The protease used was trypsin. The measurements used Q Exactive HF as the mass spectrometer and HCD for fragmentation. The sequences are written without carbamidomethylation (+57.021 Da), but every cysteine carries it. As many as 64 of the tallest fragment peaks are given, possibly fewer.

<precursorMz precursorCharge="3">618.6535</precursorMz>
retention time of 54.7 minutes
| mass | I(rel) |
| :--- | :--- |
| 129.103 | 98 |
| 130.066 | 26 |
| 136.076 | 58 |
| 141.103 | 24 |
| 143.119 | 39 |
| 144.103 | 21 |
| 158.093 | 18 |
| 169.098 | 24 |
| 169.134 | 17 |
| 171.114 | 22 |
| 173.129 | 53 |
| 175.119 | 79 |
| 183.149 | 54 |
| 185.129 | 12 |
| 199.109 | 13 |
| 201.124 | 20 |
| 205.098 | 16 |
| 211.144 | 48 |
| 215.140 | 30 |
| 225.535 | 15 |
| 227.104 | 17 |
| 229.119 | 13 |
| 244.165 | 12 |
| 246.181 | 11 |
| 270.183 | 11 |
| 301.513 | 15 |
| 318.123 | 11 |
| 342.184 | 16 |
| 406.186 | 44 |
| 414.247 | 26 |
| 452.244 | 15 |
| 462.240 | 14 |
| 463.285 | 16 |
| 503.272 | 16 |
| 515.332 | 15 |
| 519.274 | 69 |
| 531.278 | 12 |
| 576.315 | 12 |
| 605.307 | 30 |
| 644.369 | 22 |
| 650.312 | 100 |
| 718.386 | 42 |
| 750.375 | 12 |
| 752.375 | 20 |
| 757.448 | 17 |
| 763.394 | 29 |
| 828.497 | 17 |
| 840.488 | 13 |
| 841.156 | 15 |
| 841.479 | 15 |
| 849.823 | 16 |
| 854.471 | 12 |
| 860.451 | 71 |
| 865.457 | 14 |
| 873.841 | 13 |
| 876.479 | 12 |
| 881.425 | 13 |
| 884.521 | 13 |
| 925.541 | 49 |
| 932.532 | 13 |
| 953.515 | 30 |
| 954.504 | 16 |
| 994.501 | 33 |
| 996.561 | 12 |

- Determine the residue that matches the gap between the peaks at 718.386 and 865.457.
  The gap comes to 147.071. The residue that fits is phenylalanine (F), residue mass 147.068.

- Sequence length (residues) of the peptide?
  The peptide is 16 residues long.

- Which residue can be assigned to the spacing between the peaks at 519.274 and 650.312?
  gap=131.038; residue=methionine (M); residue mass=131.040

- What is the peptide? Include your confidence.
  IPVHEAAFEPLMLACR
Confidence: 99%

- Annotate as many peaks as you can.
  y1 175.119
y3 406.186
y4 519.274
y5 650.312
y6 763.394
y7 860.451
b2 211.144
b5 576.315
b7 718.386
b8 865.457
b9 994.501
y1-NH3 158.093
y2-NH3 318.123
a2 183.149
PLM internal 342.184
PVHEAA internal 605.307

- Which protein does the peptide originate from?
  WYL domain-containing protein (OGH68_06840, A0ABY6I2K5), residues 142 to 157.

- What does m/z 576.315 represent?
  The peak at m/z 576.315 belongs to b5, i.e. the first 5 residues (IPVHE), charge 1+.

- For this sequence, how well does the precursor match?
  Calculated m/z: 618.6515; error: +3.2 ppm.